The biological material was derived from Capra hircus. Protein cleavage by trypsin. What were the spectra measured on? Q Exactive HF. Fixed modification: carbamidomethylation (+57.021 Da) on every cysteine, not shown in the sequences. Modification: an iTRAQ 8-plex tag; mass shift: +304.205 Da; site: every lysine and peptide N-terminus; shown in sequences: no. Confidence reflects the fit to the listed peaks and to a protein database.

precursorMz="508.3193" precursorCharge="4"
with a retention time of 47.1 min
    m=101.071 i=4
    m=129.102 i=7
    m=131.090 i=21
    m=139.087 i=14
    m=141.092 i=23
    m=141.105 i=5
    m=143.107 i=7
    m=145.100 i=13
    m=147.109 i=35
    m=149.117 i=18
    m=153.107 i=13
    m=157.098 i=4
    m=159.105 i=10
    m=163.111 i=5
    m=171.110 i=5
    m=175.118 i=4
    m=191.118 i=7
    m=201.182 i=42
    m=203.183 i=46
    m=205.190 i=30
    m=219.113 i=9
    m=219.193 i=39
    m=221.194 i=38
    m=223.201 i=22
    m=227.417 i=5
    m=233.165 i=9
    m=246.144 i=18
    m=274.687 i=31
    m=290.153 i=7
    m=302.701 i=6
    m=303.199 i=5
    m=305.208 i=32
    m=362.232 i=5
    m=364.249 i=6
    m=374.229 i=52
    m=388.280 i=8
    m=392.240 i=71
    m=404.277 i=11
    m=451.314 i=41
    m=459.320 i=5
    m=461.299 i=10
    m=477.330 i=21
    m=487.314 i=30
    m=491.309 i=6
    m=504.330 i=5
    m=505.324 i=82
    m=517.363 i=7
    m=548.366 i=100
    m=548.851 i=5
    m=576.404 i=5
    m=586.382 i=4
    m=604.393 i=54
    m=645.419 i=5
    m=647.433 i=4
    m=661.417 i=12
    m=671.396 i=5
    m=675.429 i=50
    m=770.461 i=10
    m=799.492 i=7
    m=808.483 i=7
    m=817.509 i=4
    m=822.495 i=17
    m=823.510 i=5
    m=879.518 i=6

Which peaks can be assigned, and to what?
internal-VA at 171.110 | y2(2+) at 274.687 | whole tag at 305.208 | a1 at 364.249 | b1 at 392.240 | y1 at 451.314 | a2 at 477.330 | b2-H2O at 487.314 | b2 at 505.324 | y2 at 548.366 | b3-H2O at 586.382 | b3 at 604.393 | a4 at 647.433 | internal-LKD at 661.417 | b4 at 675.429 | internal-FLKD at 808.483 | b5 at 822.495

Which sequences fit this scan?
SIVAFLKDPK
Conf.: fairly high

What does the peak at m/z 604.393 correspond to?
m/z 604.393, ion b3, the first 3 residues (SIV), charge 1+.

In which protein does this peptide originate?
Protein disulfide-isomerase A5 (PDIA5, A0A452GBB5), residues 178 to 187; the same sequence is also encoded elsewhere (other genes: 2).

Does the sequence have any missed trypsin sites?
Cleavage did not occur after K7; the total is 1.

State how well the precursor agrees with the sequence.
Error in ppm: -11.0 (calculated m/z 508.3249).